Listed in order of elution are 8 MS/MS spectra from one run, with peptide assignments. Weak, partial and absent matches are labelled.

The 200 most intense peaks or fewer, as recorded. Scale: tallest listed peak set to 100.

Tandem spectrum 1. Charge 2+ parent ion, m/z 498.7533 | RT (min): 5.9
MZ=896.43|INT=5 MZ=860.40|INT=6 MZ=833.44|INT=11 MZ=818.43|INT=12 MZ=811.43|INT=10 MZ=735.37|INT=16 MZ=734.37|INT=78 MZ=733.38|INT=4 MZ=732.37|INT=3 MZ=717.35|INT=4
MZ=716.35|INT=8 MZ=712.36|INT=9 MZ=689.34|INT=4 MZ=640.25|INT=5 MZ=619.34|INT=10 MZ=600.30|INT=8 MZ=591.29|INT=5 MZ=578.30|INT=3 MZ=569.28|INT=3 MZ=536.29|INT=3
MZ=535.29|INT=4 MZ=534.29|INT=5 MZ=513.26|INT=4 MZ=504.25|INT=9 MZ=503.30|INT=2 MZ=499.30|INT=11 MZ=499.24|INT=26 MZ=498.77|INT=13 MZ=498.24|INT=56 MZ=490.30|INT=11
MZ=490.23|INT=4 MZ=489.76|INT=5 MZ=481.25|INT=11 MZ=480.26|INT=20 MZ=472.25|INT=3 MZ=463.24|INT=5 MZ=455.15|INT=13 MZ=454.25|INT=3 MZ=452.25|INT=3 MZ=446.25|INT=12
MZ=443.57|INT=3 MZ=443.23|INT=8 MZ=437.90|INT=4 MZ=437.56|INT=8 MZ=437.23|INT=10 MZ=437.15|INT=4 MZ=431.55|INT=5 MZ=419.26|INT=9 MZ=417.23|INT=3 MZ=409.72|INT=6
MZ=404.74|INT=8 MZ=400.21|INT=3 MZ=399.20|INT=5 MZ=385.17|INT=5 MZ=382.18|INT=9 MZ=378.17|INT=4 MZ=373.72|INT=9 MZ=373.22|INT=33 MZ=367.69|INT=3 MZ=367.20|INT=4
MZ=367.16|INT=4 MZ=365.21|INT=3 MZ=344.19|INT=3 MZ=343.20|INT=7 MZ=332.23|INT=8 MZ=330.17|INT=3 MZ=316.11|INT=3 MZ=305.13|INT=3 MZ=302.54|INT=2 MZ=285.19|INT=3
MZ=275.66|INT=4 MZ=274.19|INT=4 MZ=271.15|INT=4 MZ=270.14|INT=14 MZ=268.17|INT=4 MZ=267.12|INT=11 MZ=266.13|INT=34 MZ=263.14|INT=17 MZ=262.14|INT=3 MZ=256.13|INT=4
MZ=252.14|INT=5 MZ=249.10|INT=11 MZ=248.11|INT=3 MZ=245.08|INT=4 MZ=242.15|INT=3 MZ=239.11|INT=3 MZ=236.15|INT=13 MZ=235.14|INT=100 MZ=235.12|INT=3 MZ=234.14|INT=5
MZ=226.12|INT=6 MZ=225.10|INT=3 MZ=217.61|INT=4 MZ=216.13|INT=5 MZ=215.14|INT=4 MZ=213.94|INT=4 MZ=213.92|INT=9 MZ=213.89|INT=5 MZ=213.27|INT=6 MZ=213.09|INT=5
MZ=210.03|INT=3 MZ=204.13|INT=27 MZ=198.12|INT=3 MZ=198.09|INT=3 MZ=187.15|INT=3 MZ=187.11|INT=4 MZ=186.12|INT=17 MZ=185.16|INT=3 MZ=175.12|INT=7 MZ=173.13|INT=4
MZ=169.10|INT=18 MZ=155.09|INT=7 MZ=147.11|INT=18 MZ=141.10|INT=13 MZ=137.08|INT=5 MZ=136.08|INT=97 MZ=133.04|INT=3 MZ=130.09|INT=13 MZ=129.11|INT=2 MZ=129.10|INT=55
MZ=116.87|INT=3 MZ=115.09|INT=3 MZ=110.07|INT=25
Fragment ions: y1 147.11; y2 332.23; y3 419.26; y4 490.30; y5 619.34; y6 734.37; y6^2 367.69; y7 833.44; y7^2 417.23; b2 263.14; b3 378.17; y1-18 129.10; y1-17 130.09; y6-18 716.35; a2 235.14; int(DEA) 316.11; Imm-Y 136.08; Imm-Y 13C 137.08; a2 13C 236.15; y6-18 13C 717.35; y6 13C 735.37
Possible peptides:
1. YVDEASK[Carbamidomethyl]K, 70%
2. YVDEASKK[Carbamidomethyl], 5%
The doubt is over which residue is modified.

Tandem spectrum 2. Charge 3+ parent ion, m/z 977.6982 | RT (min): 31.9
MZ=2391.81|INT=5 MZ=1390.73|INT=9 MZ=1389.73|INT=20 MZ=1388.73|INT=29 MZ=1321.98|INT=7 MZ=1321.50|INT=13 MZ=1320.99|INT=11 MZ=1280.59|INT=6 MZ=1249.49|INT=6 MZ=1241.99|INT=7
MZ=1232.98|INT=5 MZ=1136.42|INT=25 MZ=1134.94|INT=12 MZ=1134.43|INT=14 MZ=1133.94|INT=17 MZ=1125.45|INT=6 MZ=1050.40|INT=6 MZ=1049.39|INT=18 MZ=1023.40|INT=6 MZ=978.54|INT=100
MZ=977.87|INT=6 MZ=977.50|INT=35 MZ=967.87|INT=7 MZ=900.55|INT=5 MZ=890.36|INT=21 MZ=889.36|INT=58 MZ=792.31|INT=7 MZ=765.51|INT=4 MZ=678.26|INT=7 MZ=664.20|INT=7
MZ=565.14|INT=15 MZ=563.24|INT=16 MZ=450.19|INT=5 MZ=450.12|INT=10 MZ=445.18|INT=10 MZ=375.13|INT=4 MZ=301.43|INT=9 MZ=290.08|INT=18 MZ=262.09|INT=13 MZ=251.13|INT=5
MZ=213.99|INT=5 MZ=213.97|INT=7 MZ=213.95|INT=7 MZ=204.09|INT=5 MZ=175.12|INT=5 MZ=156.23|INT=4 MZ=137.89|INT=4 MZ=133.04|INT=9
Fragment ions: y1 175.12; y4 563.24; y5 678.26; y6 792.31; y7 889.36; y7^2 445.18; y8 1049.39; y9 1136.42; y10 1249.49; y16^2 967.87; y19^2 1133.94; y22^2 1320.99; b2 290.08; b3 450.12; b4 565.14; b5 664.20; a1 133.04; a2 262.09; int(C[Carbamidomethyl]DV) 375.13; y7 13C 890.36; y8 13C 1050.40; y19^2 13C 1134.43; y19^2 13C2 1134.94; y22^2 13C 1321.50
Possible peptides:
1. C[Carbamidomethyl]EC[Carbamidomethyl]DVGFQGHDC[Carbamidomethyl]SELSC[Carbamidomethyl]PNN[Deamidated]C[Carbamidomethyl]NNR picked at isotope +1, 85%
Mods: carbamidomethylation on C1, carbamidomethylation on C3, carbamidomethylation on C12, carbamidomethylation on C17, deamidation on N20 and carbamidomethylation on C21
Chemical formula: C111H168N38O46S5
From protein: Tenascin isoform X1 (tnca, A0AB32TRK9)
Position in protein: 392-415
Organism: Danio rerio

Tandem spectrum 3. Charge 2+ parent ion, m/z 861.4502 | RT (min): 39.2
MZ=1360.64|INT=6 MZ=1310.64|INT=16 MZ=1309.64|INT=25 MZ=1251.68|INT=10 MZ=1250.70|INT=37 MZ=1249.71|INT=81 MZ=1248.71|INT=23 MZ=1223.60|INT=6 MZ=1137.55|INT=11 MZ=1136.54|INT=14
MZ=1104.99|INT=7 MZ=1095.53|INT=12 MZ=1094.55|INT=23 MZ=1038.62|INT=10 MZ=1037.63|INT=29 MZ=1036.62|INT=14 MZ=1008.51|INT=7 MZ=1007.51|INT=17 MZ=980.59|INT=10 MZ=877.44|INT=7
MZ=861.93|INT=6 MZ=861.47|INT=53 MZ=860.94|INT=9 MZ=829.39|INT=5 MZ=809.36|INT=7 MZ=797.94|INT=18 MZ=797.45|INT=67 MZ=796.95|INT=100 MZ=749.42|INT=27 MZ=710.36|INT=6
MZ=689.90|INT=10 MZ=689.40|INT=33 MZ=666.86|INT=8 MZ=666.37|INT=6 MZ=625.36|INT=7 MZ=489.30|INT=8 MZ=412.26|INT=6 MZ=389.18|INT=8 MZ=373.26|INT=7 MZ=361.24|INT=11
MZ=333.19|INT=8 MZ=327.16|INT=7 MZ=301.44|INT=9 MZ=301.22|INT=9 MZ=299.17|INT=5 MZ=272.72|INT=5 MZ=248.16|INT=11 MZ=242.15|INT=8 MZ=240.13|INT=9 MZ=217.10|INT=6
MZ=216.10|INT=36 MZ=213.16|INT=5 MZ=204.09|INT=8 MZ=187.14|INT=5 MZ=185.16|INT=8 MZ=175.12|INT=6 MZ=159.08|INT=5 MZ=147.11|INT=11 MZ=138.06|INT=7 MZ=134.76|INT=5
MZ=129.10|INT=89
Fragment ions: y1 147.11; y2 248.16; y3 361.24; y4 489.30; y6 749.42; y9 1007.51; y10 1094.55; y12 1309.64; b4 412.26; b13 1360.64; y1-18 129.10; y13-18^2 710.36; precursor^2 860.94; y9 13C 1008.51; y12 13C 1310.64
Possible peptides:
1. LGLQSQSGSNPYQITK picked at isotope +1, 99%
Mods: none
Chemical formula: C74H121N21O26
From protein: Uncharacterized protein LOC641564 precursor (zgc:123295, A0A8M1N826)
Position in protein: 91-106
Organism: Danio rerio

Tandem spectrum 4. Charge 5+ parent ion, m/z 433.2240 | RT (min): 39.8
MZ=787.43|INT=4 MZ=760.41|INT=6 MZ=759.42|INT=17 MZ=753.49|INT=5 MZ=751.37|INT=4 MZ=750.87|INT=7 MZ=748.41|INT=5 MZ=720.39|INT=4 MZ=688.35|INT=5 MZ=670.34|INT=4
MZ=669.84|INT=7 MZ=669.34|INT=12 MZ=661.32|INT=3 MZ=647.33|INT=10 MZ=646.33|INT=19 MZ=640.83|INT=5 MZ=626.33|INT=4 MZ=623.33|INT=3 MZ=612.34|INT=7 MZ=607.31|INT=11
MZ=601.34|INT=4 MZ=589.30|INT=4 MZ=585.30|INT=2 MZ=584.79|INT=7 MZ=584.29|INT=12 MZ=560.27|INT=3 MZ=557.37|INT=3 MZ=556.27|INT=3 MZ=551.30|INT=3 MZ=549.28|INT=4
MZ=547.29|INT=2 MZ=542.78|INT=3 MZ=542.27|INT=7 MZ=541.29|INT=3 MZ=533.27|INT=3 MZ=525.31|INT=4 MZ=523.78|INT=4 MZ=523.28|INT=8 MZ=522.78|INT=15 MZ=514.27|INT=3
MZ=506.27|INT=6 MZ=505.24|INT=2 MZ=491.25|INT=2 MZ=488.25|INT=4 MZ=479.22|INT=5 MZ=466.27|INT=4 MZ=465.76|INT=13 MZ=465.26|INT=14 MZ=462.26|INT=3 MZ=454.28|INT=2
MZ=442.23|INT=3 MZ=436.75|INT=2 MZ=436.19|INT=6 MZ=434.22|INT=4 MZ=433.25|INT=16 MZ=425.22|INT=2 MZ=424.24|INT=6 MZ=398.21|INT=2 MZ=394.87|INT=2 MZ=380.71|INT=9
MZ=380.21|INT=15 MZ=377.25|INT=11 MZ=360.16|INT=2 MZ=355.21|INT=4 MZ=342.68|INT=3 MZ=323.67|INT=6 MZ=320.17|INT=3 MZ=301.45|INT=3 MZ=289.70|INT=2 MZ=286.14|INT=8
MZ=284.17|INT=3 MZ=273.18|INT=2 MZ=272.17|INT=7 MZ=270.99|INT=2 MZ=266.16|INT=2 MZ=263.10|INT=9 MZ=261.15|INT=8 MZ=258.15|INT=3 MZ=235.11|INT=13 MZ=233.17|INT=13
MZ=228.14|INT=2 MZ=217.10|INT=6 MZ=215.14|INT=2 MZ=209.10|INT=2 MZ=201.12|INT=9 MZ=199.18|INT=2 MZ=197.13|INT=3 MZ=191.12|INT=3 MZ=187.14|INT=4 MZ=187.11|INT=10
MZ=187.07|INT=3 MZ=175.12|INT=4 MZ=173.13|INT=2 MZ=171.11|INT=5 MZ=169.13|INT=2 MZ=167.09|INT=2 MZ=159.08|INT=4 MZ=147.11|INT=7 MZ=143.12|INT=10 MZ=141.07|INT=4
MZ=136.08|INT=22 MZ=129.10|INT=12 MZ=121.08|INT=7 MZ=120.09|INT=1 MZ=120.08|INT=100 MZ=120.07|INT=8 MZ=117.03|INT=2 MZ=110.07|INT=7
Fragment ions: y1 175.12; y4 551.30; y5 688.35; y6 787.43; y7^2 491.25; y9^2 584.29; y10^2 640.83; y11^2 669.34; y12^2 750.87; b5 549.28; int(GLG) 228.14; int(PSHN) 436.19; Imm-H 110.07; Imm-F 120.08; Imm-Y 136.08; Imm-F 13C 121.08; y9^2 13C 584.79; y9^2 13C2 585.30; y11^2 13C 669.84; y11^2 13C2 670.34; y12^2 13C 751.37
Possible peptides:
1. LPSHNIYGLGEH[Carbamidomethyl]VHQTFR, 70%

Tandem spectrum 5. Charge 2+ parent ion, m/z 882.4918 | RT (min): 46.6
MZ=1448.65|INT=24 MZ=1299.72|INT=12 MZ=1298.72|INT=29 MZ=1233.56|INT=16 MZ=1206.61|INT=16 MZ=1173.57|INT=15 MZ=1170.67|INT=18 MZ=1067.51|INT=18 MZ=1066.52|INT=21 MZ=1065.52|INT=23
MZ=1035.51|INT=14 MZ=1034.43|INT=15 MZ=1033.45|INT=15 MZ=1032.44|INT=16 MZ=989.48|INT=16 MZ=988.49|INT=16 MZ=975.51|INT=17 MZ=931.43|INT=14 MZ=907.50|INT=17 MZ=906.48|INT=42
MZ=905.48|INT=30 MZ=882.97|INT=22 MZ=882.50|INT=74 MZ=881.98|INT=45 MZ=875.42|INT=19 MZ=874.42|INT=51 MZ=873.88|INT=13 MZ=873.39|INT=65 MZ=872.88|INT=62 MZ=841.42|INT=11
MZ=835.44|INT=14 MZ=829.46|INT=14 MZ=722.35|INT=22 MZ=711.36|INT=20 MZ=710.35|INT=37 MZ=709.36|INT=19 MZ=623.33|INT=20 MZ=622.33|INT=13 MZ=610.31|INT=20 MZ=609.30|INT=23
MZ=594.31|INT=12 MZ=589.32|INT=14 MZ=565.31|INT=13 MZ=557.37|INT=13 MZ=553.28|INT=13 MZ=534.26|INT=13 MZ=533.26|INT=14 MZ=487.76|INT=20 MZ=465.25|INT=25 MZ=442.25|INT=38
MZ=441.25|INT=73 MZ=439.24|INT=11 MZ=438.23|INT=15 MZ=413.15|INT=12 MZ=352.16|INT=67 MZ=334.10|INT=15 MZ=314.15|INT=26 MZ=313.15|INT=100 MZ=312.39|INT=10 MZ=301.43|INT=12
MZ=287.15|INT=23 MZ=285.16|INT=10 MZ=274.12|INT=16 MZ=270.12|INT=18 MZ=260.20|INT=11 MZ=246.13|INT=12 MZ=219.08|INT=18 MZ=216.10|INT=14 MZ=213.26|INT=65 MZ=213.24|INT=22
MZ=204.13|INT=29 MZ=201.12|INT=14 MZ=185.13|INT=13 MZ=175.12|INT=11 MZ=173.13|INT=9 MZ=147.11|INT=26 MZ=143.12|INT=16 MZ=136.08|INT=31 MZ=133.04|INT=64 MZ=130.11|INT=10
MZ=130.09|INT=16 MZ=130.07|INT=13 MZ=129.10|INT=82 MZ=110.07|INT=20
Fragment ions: y1 147.11; y2 260.20; y5 557.37; y11 1170.67; y12 1298.72; b3 352.16; b4 465.25; b6 722.35; b7 835.44; b11 1206.61; y1-18 129.10; y1-17 130.09; Imm-H 110.07; y1-18 13C 130.11; y12 13C 1299.72
Possible peptides:
1. VDHIQEIVTGNPTVIK picked at isotope +1, 99%
Mods: none
Chemical formula: C78H131N21O25

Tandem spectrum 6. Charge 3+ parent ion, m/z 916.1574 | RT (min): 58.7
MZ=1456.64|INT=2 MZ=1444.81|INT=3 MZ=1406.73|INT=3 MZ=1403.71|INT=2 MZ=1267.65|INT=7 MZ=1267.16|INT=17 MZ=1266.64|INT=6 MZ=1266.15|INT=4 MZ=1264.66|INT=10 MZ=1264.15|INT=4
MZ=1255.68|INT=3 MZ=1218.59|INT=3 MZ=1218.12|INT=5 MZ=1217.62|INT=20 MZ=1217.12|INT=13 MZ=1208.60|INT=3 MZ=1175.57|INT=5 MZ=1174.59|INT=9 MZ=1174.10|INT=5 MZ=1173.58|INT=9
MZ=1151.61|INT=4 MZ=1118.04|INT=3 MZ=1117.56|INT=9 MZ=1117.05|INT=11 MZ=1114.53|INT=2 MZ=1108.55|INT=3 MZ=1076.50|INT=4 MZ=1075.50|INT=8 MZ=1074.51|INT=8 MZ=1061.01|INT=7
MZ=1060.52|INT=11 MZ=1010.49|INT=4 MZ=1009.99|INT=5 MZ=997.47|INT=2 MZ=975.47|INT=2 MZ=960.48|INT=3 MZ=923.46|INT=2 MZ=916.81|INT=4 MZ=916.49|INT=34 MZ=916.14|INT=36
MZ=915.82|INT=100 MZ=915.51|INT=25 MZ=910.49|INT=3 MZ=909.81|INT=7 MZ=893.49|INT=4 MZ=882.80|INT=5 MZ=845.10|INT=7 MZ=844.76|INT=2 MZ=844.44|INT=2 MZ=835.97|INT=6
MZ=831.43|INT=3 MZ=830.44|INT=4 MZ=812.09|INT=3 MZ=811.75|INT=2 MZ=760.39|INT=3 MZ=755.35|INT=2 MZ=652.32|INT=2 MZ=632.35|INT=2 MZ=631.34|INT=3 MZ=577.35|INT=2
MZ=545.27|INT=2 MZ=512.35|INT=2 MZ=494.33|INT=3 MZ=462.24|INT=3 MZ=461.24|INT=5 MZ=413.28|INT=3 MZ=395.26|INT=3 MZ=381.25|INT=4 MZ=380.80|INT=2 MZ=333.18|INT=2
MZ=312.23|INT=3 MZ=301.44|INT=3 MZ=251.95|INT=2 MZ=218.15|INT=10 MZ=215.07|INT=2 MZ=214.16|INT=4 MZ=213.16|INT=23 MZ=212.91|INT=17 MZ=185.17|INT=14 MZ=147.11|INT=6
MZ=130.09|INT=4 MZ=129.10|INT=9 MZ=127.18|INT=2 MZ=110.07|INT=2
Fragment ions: y1 147.11; y2 218.15; y3 333.18; y4 461.24; y6 631.34; y7 760.39; y9 960.48; y13 1403.71; y19^2 1009.99; y20^2 1060.52; y21^2 1117.05; y22^2 1173.58; y23^2 1217.12; y23^3 811.75; b2 213.16; b3 312.23; b5 512.35; b24^2 1264.15; y1-18 129.10; y1-17 130.09; y21-17^2 1108.55; y23-17^2 1208.60; b4-18 381.25; b5-18 494.33; a2 185.17; precursor-17^3 909.81; int(LVSL) 413.28; b2 13C 214.16; y4 13C 462.24; y6 13C 632.35; y19^2 13C 1010.49; y21^2 13C 1117.56; y23^2 13C 1217.62; y23^2 13C2 1218.12; b24^2 13C 1264.66
Possible peptides:
1. VLVSLLTAGRDESTKVDEAQ[Deamidated]AVQDAK picked at isotope +2, 70%
2. VLVSLLTAGRDESTKVDEAQAVQDAK picked at isotope +3, 20%
The 1 Da shift has two readings: isotope or deamidation.
From protein: Annexin A4 isoform X1 (anxa4, A0AC58GJ28)
Position in protein: 153-178
Organism: Danio rerio

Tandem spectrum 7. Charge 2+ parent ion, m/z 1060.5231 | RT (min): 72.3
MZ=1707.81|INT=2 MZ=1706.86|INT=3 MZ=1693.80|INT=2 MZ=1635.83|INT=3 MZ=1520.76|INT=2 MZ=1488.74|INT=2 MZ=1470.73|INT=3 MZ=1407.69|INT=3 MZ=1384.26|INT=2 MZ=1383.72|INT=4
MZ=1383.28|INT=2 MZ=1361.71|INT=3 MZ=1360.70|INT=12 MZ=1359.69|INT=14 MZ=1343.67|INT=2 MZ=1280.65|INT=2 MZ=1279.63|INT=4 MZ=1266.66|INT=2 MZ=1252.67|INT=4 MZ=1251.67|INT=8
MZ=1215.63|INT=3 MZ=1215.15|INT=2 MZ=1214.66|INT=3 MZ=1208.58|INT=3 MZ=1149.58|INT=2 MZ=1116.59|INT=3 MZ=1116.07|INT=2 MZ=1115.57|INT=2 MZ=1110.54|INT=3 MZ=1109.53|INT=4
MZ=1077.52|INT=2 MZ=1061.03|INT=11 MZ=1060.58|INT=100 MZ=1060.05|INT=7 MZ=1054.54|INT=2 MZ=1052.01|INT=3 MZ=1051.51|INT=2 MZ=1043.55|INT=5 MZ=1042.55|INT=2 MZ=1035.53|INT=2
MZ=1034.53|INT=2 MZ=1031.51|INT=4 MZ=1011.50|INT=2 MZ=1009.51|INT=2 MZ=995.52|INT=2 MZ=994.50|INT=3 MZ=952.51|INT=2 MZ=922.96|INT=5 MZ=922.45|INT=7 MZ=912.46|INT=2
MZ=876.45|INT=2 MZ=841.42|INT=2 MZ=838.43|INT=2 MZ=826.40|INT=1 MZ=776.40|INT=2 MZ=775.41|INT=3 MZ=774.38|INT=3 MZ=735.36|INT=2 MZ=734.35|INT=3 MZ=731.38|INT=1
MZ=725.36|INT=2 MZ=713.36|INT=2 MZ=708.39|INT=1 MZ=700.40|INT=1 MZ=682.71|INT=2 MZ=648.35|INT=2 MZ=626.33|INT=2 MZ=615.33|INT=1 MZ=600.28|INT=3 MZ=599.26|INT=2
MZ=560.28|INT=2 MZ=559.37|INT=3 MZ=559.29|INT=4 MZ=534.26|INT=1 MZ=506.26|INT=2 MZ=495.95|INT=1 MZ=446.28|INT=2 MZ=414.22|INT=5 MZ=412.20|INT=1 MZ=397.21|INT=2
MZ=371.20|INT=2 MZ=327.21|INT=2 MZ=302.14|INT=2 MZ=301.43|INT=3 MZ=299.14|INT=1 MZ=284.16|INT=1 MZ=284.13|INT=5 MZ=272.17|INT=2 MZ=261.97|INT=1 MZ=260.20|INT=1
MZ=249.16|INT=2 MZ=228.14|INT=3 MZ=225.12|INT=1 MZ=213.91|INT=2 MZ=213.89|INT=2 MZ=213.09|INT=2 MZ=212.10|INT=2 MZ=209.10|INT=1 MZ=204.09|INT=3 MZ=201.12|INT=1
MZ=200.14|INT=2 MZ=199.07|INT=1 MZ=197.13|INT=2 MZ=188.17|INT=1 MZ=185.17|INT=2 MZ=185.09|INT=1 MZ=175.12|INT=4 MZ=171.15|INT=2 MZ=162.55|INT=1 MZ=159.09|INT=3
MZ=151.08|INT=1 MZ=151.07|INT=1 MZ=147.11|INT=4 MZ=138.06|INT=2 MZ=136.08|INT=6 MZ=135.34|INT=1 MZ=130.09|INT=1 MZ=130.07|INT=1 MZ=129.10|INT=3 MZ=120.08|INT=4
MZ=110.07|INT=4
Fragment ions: y1 175.12; y7 734.35; y9 994.50; y10 1109.53; y11 1208.58; y12 1279.63; y13 1407.69; y14 1520.76; y15 1635.83; y16 1706.86; y17^2 922.45; b3 414.22; b5 600.28; b6 713.36; b7 841.42; b8 912.46; b9^2 506.26; a2 249.16; precursor-18^2 1051.51; Imm-H 110.07; Imm-F 120.08; Imm-Y 136.08; precursor-18^2 13C 1052.01; y10 13C 1110.54
Possible peptides:
1. LYHADLQAVDFIGASEQSR, 99%
Mods: none
Chemical formula: C93H142N26O31
Precursor error: -0.8 ppm
From protein: Leukocyte elastase inhibitor isoform X1 (serpinb1, A0AC58I2K6)
Position in protein: 111-129
Organism: Danio rerio

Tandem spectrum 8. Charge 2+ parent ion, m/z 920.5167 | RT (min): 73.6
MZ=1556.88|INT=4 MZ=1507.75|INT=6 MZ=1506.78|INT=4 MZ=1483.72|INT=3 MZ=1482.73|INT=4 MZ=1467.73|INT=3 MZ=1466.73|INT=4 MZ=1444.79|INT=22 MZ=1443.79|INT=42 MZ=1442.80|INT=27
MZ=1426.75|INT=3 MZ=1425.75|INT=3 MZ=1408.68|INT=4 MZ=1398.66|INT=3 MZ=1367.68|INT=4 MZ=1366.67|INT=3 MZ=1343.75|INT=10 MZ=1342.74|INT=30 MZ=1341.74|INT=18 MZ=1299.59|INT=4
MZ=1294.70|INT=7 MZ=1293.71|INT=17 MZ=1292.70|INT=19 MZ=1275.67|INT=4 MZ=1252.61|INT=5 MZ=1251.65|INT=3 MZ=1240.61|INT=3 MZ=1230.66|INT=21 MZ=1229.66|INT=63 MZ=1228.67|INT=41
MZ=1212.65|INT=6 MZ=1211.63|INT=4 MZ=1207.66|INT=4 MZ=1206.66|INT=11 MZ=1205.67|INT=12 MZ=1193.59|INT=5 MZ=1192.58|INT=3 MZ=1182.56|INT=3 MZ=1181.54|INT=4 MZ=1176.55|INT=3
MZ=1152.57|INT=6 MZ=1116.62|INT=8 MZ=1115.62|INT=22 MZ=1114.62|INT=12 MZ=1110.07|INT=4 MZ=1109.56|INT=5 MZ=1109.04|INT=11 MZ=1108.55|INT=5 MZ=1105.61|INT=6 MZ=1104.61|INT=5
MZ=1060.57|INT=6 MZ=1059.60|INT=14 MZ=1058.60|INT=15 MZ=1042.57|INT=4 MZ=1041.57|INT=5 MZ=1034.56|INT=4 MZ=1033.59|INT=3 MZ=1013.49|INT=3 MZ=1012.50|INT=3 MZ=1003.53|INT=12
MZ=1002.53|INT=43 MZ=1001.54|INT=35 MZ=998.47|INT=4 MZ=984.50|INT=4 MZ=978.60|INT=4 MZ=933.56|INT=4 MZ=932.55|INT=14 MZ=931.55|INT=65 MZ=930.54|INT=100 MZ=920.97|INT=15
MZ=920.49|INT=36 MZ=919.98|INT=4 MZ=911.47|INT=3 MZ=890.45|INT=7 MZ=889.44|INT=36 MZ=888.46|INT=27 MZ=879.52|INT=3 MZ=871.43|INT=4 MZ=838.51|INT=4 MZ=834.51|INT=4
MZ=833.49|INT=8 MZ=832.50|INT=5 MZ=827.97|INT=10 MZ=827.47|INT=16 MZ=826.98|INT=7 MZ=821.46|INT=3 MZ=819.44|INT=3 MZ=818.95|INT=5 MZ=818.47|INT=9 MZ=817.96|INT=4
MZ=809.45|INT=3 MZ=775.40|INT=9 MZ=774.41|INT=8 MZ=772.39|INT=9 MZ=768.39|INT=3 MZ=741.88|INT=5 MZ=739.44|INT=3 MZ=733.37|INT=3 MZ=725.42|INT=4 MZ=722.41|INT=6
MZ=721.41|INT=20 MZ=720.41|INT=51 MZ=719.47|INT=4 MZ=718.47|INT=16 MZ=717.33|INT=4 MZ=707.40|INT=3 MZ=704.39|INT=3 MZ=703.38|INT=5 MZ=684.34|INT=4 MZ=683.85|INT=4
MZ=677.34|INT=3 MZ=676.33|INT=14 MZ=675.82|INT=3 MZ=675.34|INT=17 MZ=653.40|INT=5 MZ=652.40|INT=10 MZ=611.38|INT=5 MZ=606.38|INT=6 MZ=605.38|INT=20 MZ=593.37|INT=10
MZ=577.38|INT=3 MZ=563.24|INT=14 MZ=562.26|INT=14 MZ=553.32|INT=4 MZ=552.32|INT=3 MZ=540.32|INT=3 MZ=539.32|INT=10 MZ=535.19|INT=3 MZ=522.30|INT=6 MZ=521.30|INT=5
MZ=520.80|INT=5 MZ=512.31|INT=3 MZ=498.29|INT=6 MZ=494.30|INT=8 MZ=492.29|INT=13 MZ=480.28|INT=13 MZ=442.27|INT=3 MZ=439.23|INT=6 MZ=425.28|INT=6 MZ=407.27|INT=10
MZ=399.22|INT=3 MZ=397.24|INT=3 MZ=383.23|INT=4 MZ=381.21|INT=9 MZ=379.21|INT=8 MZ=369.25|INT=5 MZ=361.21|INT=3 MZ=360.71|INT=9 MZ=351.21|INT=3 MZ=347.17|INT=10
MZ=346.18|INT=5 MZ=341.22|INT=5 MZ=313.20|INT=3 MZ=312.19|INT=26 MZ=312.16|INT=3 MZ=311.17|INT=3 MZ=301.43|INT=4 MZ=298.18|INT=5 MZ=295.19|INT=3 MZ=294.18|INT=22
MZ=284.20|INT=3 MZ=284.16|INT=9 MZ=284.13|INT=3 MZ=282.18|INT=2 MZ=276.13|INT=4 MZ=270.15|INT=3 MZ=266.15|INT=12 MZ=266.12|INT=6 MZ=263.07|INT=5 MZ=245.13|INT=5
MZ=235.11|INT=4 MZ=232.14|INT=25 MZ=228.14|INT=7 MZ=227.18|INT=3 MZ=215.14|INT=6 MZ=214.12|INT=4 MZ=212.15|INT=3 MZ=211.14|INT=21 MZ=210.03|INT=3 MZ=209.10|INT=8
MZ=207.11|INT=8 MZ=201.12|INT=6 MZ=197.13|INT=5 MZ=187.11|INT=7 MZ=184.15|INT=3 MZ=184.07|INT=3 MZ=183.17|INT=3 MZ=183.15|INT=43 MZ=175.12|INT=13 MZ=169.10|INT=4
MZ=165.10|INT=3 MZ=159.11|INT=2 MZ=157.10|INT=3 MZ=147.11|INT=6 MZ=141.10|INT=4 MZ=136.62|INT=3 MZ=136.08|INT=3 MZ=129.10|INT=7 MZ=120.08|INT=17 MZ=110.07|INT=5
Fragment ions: y1 175.12; y2 232.14; y3 347.17; y5 563.24; y6 676.33; y7 775.40; y8 889.44; y9 1002.53; y10 1115.62; y11 1229.66; y12 1342.74; y13 1443.79; y14 1556.88; y15^2 827.47; b2 187.11; b3 284.16; b4 397.24; b5 498.29; b6 611.38; b7 725.42; b8 838.51; y8-18 871.43; y9-18 984.50; y11-18 1211.63; y11-17 1212.65; y15-18^2 818.47; y15-17^2 818.95; b2-18 169.10; b3-18 266.15; b5-18 480.28; b6-18 593.37; b7-18 707.40; a2 159.11; a4 369.25; int(PIT-18) 294.18; int(SPI) 298.18; int(PIT) 312.19; int(INL) 341.22; int(SPIT) 399.22; int(PITI) 425.28; int(ITIN) 442.27; int(PITIN) 539.32; int(PITINL) 652.40; int(PIT-18) 13C 295.19; int(PIT) 13C 313.20; int(PITIN) 13C 540.32; int(PITINL) 13C 653.40; y15^2 13C 827.97; y8 13C 890.45; y9 13C 1003.53; y10 13C 1116.62; y11 13C 1230.66; y12 13C 1343.75; y13 13C 1444.79
Possible peptides:
1. VSPITINLINVLSEN[Deamidated]GR, 90%
Mods: deamidation on N15
Chemical formula: C80H138N22O27
Precursor error: +4.7 ppm
From protein: ATP synthase peripheral stalk subunit OSCP, mitochondrial (atp5po, Q6DRD1)
Position in protein: 98-114
Organism: Danio rerio

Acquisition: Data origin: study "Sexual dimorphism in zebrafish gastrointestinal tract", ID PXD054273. organism=Danio rerio. Sample details: material: gastrointestinal tract. Peptides were produced with trypsin as the protease. Acquisition details: instrument Q Exactive HF, fragmentation HCD.